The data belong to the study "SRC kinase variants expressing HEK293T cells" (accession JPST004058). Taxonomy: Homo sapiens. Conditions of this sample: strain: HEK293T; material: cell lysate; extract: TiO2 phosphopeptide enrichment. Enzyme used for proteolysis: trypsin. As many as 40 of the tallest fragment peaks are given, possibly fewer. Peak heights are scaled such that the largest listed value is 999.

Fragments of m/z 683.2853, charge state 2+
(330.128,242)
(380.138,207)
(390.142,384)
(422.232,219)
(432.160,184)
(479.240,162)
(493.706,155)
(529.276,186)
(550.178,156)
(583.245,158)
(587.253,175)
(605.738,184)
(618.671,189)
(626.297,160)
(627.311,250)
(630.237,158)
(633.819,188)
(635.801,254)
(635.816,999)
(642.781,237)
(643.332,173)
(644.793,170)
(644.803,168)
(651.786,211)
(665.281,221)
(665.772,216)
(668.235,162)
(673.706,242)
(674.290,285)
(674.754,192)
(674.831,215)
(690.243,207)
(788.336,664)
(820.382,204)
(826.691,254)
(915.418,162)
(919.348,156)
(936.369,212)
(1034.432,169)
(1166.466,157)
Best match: EAMVM(+15.99)ANNVY(+79.97)K (confidence 90%)
Modified residues: oxidation on M5 and phosphorylation on Y10
Molecular formula: C54H89N14O21PS2
Theoretical neutral mass: 1364.5506 Da
Error: +4.0 ppm
Intensity explained: 18%
Cleavages seen: 4 of 10
Observed mass: 1364.556 Da
Residues the ladder does not order: E1-A2, V4-M5, A6-V9, Y10-K11
Ions assigned: [(390.142, "y2"), (788.336, "y6"), (1034.432, "y8"), (583.245, "y9^2"), (674.290, "precursor-H2O^2")]